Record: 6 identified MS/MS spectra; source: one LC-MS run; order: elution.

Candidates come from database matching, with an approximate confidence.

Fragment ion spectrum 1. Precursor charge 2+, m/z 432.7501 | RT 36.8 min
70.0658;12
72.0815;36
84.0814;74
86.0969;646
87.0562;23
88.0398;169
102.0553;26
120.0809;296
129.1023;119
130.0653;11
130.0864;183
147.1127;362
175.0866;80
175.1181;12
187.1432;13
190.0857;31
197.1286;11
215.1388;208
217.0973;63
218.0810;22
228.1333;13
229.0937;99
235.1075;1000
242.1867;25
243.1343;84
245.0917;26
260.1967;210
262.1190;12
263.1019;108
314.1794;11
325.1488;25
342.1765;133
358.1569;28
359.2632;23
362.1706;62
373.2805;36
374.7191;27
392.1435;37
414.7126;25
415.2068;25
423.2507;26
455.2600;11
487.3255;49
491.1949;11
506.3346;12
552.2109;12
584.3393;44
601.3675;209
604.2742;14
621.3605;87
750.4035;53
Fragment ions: y1 +K (147.1127); y2 +L (260.1967); y3 +V (359.2632); y4 +F (506.3346); y5 +D (621.3605); y6 +E (750.4035); b2 +LE (243.1343); b3 +D (358.1569); y1-H2O (129.1023); y1-NH3 (130.0864); y2-H2O (242.1867); a2 (215.1388); int(DF-CO) (235.1075); int(DF) (263.1019); int(DFV) (362.1706); int(EDF) (392.1435); Imm-V (72.0815); Imm-K-NH3 (84.0814); Imm-L/I (86.0969); Imm-D (88.0398); Imm-E (102.0553); Imm-F (120.0809)
Suggested sequence: LEDFVLK picked at isotope +1
Conf.: confident
Elemental formula: C41H66N8O12
Theoretical neutral mass: 862.4800 Da
Protein: Tropomyosin (PSYICH_LOCUS13360, A0A9P0GJV2)
Residues: 256-262
Measured neutral mass: 863.486 Da (M+1 peak)
Order not shown by the fragments: none

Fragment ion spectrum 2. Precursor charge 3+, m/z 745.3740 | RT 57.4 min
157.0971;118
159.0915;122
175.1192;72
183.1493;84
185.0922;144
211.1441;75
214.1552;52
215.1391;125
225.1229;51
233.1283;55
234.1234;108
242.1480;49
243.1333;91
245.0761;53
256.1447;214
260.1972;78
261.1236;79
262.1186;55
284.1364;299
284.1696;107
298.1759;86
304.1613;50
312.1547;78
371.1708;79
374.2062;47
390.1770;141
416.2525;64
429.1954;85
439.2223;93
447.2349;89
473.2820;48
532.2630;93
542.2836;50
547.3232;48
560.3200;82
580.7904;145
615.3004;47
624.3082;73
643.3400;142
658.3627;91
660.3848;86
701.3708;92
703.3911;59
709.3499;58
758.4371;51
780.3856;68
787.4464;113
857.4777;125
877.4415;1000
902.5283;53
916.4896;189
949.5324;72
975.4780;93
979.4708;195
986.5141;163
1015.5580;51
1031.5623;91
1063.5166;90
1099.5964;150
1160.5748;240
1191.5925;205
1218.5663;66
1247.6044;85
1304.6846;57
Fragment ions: y2 +HK (284.1696); y3 +Y (447.2349); y4 +L (560.3200); y6 +NI (787.4464); y7 +E (916.4896); y8 +V (1015.5580); y13++ (780.3856); b2 +YP (261.1236); b3 +I (374.2062); b9 (975.4780); b11 +EN (1218.5663); a2 (233.1283)
Suggested sequence: YPIVNSSVDENVENILYHK picked at isotope +1
Conf.: fairly confident
Also possible: YPIVN[+0.9840]SSVDENVENILYHK - doubtful
Deamidation and a 13C precursor both add about 1 Da.
Elemental formula: C100H153N25O33
Theoretical neutral mass: 2232.1063 Da
Protein: Dihydrolipoamide acetyltransferase component of pyruvate dehydrogenase complex (PSYICH_LOCUS15069, A0A9P0DAZ0)
Residues: 269-287
Measured neutral mass: 2233.100 Da (M+1 peak)
Order not shown by the fragments: Y1-P2, V4-S6, S7-D9, E10-N11, N14-I15, H18-K19

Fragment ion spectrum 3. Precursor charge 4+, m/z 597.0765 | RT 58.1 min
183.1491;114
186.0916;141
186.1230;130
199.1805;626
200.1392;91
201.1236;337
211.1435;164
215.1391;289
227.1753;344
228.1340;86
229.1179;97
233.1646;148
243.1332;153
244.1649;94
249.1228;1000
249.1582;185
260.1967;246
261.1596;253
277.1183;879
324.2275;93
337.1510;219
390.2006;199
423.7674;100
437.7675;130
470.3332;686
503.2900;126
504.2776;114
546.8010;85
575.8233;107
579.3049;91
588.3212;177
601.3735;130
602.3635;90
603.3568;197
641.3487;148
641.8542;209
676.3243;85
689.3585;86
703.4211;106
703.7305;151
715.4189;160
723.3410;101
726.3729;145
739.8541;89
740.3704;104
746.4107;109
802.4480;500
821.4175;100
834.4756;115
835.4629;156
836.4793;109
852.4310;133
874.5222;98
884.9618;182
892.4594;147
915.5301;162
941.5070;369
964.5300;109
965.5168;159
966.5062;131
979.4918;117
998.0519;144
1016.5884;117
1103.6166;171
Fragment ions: y2 +LK (260.1967); y4 +PL (470.3332); y5 +M (601.3735); y6 +N (715.4189); y7 +S (802.4480); y8 +L (915.5301); y9 +T (1016.5884); y10 +S (1103.6166); y16++ (884.9618); y17++ +L (941.5070); y18++ +I (998.0519); y20+++ +EI (746.4107); b2 +FE (277.1183); b3 +I (390.2006); b4 +I (503.2900); b10++ (575.8233); b11++ +M (641.3487); b16++ (892.4594); b13-H2O++ (726.3729); a2 (249.1228); int(PL-CO) (183.1491); int(II-CO) (199.1805); int(LS) (201.1236); int(PL) (211.1435); int(TL) (215.1391); int(II) (227.1753); int(EI) (243.1332); int(PLL) (324.2275); b11++ isotope (641.8542)
Suggested sequence: FEIILGRPSHMSTLSNMPLLK picked at isotope +1
Conf.: confident
Elemental formula: C107H178N28O29S2
Theoretical neutral mass: 2383.2756 Da
Protein: Aminopeptidase N (PSYICH_LOCUS12942, A0A9P0GJL7)
Residues: 271-291
Measured neutral mass: 2384.277 Da (M+1 peak)
Order not shown by the fragments: G6-H10, P18-L19, L20-K21

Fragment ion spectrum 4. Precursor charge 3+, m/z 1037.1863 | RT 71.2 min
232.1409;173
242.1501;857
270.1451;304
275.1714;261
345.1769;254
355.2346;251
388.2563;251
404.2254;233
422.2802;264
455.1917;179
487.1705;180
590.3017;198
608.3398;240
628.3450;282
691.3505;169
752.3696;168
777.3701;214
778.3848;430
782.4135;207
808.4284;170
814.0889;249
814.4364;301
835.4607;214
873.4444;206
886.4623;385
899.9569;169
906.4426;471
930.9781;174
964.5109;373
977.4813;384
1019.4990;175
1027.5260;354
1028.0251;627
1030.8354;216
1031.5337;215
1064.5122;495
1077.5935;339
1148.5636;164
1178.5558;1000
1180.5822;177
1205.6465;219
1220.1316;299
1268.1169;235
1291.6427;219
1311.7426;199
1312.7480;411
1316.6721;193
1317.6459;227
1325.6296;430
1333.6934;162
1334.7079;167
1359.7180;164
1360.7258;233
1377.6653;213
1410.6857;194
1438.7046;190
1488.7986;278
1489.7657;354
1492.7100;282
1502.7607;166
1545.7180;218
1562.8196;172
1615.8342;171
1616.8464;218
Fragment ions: y3 +KFK (422.2802); y5 +AD (608.3398); y7 +NI (835.4607); y8 +E (964.5109); y9 +L (1077.5935); y10 +Q (1205.6465); y13 +TQQ (1562.8196); y21++ (1268.1169); y22++ +D (1325.6296); y24++ +GL (1410.6857); b4 (345.1769); b8 (777.3701); y11-NH3 (1316.6721); b3-H2O (270.1451); precursor-NH3+++ (1030.8354)
Suggested sequence: SSLGLDGFEHTC[+57.0215]QITQQQLENIADKFK picked at isotope +2
Conf.: fairly confident
Elemental formula: C134H211N37O46S
Theoretical neutral mass: 3106.5030 Da
Protein: Pentatricopeptide repeat-containing protein (PSYICH_LOCUS3143, A0A9P0CMI8)
Measured neutral mass: 3108.537 Da (M+2 peak)
Order not shown by the fragments: S1-L3, G7-F8, E9-I14, T15-Q17, N21-I22, A23-D24, K25-K27

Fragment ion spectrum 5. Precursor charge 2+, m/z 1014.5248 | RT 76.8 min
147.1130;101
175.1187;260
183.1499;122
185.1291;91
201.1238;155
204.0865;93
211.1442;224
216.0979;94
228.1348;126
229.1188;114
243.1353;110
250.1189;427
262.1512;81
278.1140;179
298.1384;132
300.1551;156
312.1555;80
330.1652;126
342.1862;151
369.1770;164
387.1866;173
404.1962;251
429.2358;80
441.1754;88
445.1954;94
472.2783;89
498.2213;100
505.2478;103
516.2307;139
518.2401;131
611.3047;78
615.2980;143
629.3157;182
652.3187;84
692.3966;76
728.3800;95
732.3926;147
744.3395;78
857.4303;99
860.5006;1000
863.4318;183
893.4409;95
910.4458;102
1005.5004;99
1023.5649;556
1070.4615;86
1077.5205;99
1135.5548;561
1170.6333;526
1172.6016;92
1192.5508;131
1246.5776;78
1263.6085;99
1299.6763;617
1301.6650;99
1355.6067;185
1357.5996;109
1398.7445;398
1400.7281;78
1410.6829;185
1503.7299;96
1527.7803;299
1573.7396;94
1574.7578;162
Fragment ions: y1 +R (175.1187); y8 (860.5006); y9 +Y (1023.5649); y10 +F (1170.6333); y11 +E (1299.6763); y12 +V (1398.7445); y13 +E (1527.7803); b2 +IA (185.1291); b3 +D (300.1551); b4 +S (387.1866); b6 +LE (629.3157); b7 +V (728.3800); b8 +E (857.4303); b4-H2O (369.1770); b6-H2O (611.3047); int(SL) (201.1238); int(EV) (229.1188); int(LE) (243.1353); int(SLE-H2O) (312.1555); int(SLE) (330.1652); int(SLEV) (429.2358); int(DSLE) (445.1954)
Suggested sequence: IADSLEVEFYPAGAYIIR picked at isotope +1
Conf.: confident
Elemental formula: C95H143N21O28
Theoretical neutral mass: 2026.0411 Da
Protein: cGMP-dependent protein kinase (PSYICH_LOCUS9555, A0A9P0D1Y8)
Residues: 500-517
Measured neutral mass: 2027.035 Da (M+1 peak)
Order not shown by the fragments: I1-A2, P11-I17

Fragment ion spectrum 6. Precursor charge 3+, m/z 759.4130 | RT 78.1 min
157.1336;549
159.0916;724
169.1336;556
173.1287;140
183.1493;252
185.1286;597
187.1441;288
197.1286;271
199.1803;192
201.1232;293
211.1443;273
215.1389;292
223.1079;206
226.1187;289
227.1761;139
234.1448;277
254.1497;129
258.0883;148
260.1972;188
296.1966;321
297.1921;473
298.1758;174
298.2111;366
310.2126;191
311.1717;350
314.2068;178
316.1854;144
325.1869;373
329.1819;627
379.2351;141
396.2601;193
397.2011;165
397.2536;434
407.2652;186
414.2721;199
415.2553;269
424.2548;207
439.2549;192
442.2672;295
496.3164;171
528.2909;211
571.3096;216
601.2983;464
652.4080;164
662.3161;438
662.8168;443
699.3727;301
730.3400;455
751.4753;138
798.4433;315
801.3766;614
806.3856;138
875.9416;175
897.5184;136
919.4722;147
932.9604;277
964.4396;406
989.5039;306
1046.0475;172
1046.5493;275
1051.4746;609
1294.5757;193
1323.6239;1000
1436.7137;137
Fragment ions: y2 +IK (260.1972); y6 (806.3856); y7 +L (919.4722); y10 +PC[+57.0215]F (1323.6239); y10++ (662.3161); y11 +I (1436.7137); b3 +AGP (226.1187); b4 +V (325.1869); b5 +V (424.2548); a4 (297.1921); a5 (396.2601); y10++ isotope (662.8168)
Suggested sequence: AGPVVTITVIPC[+57.0215]FLYDHMIK picked at isotope +2
Conf.: fairly confident
Also possible: ALILNGYGDKDFAVVYEFLK picked at isotope +1 - doubtful
Different peptides fit this precursor.
Elemental formula: C106H168N24O27S2
Theoretical neutral mass: 2273.1952 Da
Protein: PDZ domain-containing protein (PSYICH_LOCUS1453, A0A9P0CIG3)
Residues: 273-292
Measured neutral mass: 2275.217 Da (M+2 peak)
Order not shown by the fragments: A1-P3, T6-V9, P11-F13, Y15-M18, I19-K20

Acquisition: In terms of species, the sample is from Psylliodes chrysocephalus. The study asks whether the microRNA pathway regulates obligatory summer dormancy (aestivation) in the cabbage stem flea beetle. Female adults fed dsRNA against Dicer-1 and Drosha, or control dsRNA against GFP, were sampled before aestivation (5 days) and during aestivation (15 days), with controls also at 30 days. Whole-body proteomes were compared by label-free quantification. Proteins were cut into peptides with trypsin. Fragmentation: HCD; instrument: Q Exactive.